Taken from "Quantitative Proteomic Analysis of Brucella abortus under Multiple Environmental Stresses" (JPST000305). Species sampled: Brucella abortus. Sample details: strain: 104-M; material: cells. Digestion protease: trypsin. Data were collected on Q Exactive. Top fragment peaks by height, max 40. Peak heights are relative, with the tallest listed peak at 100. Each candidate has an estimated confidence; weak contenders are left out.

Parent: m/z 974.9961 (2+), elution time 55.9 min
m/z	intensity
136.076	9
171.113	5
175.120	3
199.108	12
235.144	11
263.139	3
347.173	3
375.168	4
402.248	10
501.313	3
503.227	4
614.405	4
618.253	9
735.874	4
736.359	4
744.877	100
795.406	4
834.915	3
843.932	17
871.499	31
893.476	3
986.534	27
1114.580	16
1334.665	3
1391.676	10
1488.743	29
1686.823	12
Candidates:
- YVPTPGGYQN[Deamidated]GAELVGGLR - 99%
Modified residues: deamidation on N10
Elemental formula: C87H133N23O28
Share of listed intensity explained: 99%
Cleavages seen: 13 of 18
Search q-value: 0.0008
From protein: Methylenetetrahydrofolate reductase (metF, Q57C59)
Residues the ladder does not order: G7-Y8, G11-E13, G16-L18
Fragment ions: y1 = 175.120, y4 = 402.248, y5 = 501.313, y6 = 614.405, y9 = 871.499, y10 = 986.534, y11 = 1114.580, y13 = 1334.665, y14 = 1391.676, y15 = 1488.743, y15^2 = 744.877, y16^2 = 795.406, y17 = 1686.823, y17^2 = 843.932, y18^2 = 893.476, b2 = 263.139, y15-H2O^2 = 735.874, y15-NH3^2 = 736.359, y17-H2O^2 = 834.915, a2 = 235.144, int. GL = 171.113, int. PT = 199.108, int. PGGY = 375.168, int. PGGYQ = 503.227, int. PGGYQN[Deamidated] = 618.253, imm(Y) = 136.076